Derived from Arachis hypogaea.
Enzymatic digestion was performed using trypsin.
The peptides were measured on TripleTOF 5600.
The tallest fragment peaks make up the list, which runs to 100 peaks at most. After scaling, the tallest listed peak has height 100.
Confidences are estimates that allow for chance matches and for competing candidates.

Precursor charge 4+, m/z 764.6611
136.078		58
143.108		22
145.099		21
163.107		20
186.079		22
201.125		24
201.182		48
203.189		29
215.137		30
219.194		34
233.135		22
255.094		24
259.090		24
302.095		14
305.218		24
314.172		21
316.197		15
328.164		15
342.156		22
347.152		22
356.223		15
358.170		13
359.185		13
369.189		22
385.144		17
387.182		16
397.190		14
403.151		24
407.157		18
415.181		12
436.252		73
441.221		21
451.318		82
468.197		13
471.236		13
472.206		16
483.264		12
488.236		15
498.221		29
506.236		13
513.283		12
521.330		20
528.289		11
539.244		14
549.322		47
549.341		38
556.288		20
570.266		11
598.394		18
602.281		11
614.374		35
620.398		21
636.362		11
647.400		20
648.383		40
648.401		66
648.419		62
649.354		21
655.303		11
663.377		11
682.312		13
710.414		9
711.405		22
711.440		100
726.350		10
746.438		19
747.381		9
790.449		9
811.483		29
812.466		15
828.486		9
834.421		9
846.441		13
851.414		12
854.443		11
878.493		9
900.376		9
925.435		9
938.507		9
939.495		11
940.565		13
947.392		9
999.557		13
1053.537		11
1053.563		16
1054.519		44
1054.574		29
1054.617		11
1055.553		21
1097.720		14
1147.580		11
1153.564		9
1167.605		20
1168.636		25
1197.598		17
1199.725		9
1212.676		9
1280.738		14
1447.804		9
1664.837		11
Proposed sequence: [iTRAQ8plex]-MLVYQDLLTGDELLSDSFPYK[iTRAQ8plex] - 0.99
Mods: an iTRAQ 8-plex tag on the N-terminus and an iTRAQ 8-plex tag on K21 | Calculated monoisotopic mass: 3054.6085 Da | Error: +2.2 ppm | Cleavages seen: 10 of 20 | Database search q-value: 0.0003
Identified fragments: y1 at 451.318; y2 at 614.374; y3 at 711.440; y3 2+ at 356.223; y7 at 1147.580; b1 at 436.252; b2 at 549.341; b3 at 648.401; b4 at 811.483; b6 at 1054.574; b8 at 1280.738; b12-H2O at 1664.837; TGDE internal at 403.151; YQD internal at 407.157; GDEL internal at 415.181; Y immonium at 136.078